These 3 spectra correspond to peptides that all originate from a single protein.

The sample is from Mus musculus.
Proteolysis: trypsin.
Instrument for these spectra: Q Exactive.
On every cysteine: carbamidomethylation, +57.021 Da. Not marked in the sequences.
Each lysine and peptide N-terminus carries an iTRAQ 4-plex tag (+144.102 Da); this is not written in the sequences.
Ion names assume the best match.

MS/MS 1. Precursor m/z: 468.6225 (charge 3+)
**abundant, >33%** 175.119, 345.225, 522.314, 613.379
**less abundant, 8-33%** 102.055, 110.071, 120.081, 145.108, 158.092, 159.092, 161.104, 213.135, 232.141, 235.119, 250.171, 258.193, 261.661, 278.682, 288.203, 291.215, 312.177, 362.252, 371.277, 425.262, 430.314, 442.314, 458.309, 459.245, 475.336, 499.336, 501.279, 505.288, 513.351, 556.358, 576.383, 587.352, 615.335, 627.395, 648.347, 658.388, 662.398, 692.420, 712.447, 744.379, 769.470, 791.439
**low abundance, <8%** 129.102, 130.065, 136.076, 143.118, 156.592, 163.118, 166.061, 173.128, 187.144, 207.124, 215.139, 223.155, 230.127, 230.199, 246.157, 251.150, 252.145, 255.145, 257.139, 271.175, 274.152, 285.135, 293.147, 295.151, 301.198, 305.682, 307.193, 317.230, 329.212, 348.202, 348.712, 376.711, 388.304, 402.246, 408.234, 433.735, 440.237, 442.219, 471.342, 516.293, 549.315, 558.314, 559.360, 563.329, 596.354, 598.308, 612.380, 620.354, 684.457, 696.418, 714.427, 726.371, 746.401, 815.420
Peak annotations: 110.071 imm H, 145.108 whole tag, 158.092 y(1)-NH3, 175.119 y(1), 213.135 y(3)^2, 230.199 a(1), 258.193 b(1), 261.661 y(4)^2, 271.175 y(2)-NH3, 288.203 y(2), 348.202 int. IPH, 371.277 b(2), 408.234 y(3)-NH3, 425.262 y(3), 471.342 a(3), 499.336 b(3), 505.288 y(4)-NH3, 522.314 y(4), 556.358 b(4), 596.354 b(5)-NH3, 613.379 b(5), 684.457 a(6), 692.420 y(6), 712.447 b(6), 769.470 b(7)
Candidate sequences: {"ILQGGVGIPHIR": "secure, 99%"}

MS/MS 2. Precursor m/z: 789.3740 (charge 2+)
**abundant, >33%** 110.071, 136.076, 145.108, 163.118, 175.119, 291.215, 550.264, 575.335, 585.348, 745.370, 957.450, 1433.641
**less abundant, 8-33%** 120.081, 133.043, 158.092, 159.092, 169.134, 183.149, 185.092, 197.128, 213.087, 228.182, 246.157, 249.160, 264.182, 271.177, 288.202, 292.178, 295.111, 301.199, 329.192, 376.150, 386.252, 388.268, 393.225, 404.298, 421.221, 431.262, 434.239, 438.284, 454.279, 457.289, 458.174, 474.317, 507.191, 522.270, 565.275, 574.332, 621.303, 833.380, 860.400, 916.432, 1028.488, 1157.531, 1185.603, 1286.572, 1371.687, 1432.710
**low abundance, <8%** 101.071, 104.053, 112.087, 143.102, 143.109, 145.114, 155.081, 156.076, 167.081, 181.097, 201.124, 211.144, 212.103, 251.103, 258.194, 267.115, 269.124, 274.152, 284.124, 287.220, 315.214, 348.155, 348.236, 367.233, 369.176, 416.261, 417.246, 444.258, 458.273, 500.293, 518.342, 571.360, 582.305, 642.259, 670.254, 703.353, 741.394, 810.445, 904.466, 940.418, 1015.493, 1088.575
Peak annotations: 104.053 imm M, 112.087 imm R-NH3, 120.081 imm F, 136.076 imm Y, 145.108 whole tag, 158.092 y(1)-NH3, 175.119 y(1), 185.092 int. PD-CO, 213.087 int. PD, 264.182 a(1), 267.115 int. YM-CO, 271.177 y(2)-NH3, 284.124 int. APD, 288.202 y(2), 292.178 b(1), 295.111 int. YM, 376.150 int. PDY, 393.225 a(2), 421.221 b(2), 434.239 y(3)-NH3, 458.174 int. YMY, 507.191 int. PDYM, 522.270 a(3), 550.264 b(3), 565.275 y(4)-NH3, 582.305 y(4), 621.303 b(4), 670.254 int. PDYMY, 745.370 y(5), 833.380 b(6), 860.400 y(6), 940.418 y(7)-NH3, 957.450 y(7), 1028.488 y(8), 1157.531 y(9), 1286.572 y(10)
Candidate sequences: {"FEEAPDYMYLR": "secure, 99%"}

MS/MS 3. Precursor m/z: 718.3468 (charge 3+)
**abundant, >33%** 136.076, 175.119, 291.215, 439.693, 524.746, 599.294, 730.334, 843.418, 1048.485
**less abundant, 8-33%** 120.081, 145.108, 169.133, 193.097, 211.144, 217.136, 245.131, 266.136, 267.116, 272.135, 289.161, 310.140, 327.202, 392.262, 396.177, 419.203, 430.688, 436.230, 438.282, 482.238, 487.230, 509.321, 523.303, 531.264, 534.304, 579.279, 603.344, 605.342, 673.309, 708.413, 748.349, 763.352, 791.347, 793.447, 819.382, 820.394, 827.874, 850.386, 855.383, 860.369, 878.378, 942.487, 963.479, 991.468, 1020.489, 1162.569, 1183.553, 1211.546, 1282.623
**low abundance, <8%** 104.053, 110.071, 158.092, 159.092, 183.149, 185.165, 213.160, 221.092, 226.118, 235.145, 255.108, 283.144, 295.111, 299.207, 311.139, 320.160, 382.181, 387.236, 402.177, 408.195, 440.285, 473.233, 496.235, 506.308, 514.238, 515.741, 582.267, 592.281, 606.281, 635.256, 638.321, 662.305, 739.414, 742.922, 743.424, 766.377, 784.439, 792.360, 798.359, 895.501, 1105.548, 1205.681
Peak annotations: 104.053 imm M, 120.081 imm F, 136.076 imm Y, 145.108 whole tag, 158.092 y(1)-NH3, 175.119 y(1), 185.165 int. VL-CO, 193.097 int. GY-CO, 213.160 int. VL, 217.136 int. LM-CO, 221.092 int. GY, 245.131 int. LM, 266.136 b(3)^2, 267.116 int. MY-CO, 272.135 y(2)-NH3, 283.144 int. YF-CO, 289.161 y(2), 295.111 int. MY, 311.139 int. YF, 320.160 int. GYV, 396.177 b(5)^2, 408.195 int. LMY, 419.203 y(3)-NH3, 430.688 b(6)-H2O^2, 436.230 y(3), 439.693 b(6)^2, 487.230 b(7)-H2O^2, 496.235 b(7)^2, 514.238 b(3)-NH3, 515.741 b(8)-H2O^2, 524.746 b(8)^2, 531.264 b(3), 582.267 y(4)-NH3, 599.294 y(4), 606.281 b(9)^2, 662.305 b(4), 730.334 y(5), 763.352 a(5), 791.347 b(5), 843.418 y(6), 850.386 a(6), 860.369 b(6)-H2O, 878.378 b(6), 942.487 y(7), 991.468 b(7), 1020.489 a(8), 1048.485 b(8), 1105.548 y(8), 1162.569 y(9), 1183.553 a(9), 1211.546 b(9)
Candidate sequences: {"RDDMESLGYVLMYFNR": "secure, 99%"}

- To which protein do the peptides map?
  Casein kinase I isoform alpha (Csnk1a1, Q8BK63).

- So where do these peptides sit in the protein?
  ILQGGVGIPHIR (66-77), RDDMESLGYVLMYFNR (201-216), FEEAPDYMYLR (268-278).

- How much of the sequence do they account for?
  In residues: 39 of 337, or 12%.